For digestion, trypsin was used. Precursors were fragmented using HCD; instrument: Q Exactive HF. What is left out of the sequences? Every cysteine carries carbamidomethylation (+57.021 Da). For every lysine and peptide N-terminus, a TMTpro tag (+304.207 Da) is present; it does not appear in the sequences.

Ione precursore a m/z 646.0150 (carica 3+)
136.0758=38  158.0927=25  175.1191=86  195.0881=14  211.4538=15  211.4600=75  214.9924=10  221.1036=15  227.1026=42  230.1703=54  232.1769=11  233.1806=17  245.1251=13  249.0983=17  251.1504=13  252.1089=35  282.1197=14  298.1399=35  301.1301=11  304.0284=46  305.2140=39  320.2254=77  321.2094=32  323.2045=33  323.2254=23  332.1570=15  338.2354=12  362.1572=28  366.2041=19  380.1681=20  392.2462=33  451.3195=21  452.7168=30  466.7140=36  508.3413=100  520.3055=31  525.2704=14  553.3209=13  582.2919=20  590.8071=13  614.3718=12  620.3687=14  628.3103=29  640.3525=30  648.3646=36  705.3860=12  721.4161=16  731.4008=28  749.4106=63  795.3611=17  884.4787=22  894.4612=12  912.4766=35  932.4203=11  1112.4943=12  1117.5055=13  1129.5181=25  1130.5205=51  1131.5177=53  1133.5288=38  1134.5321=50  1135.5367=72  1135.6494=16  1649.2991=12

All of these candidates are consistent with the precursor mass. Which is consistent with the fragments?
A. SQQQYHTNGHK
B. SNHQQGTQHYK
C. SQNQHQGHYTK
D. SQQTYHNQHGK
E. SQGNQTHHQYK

Answer: D (SQQTYHNQHGK). How many b and y ions does each candidate match? 5 for A, 3 for B, 3 for C, 10 for D and 4 for E.

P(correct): 0.99
Peak annotations: y2 = 508.3413, b4 = 749.4106, intact tag = 305.2140, Y immonium = 136.0758, b3 = 648.3646, b5 = 912.4766, y3++ = 323.2045, b1 = 392.2462, b2 = 520.3055, b4-H2O = 731.4008, a5 = 884.4787, y1 = 451.3195, internal HNQ = 380.1681, b7++ = 582.2919, a4 = 721.4161, a3 = 620.3687, b6++ = 525.2704, b5-H2O = 894.4612